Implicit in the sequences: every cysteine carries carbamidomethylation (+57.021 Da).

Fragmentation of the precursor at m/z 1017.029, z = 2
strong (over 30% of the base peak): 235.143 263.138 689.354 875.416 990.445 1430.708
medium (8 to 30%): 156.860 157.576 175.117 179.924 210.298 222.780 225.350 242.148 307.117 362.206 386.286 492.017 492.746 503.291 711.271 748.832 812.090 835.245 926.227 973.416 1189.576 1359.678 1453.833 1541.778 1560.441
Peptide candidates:
* YVVIQAGIAKN[Deamidated]ADGESLQR (confidence 0.99)
Calculated mass: 2032.0589 Da
Matched intensity: 67%
Protein: DNA-directed RNA polymerase subunit beta' (rpoC, A5FIJ4)
Taxon: Flavobacterium johnsoniae
Labelled peaks: 175.12 (y1) | 503.29 (y4) | 689.35 (y6) | 875.42 (y8) | 990.45 (y9) | 1189.58 (y11) | 1359.68 (y13) | 1430.71 (y14) | 263.14 (b2) | 362.21 (b3) | 973.42 (y9-17) | 235.14 (a2) | 242.15 (IQ internal)

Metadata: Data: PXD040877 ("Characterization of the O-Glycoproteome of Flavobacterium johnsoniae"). The sample was sourced from Flavobacterium johnsoniae UW101. Recorded for this sample: strain: UW101; material: soluble fraction; extract: SDS-PAGE gel bands, trypsin digest. The peptides result from digestion with trypsin. The instrument in this experiment was Orbitrap Fusion Lumos.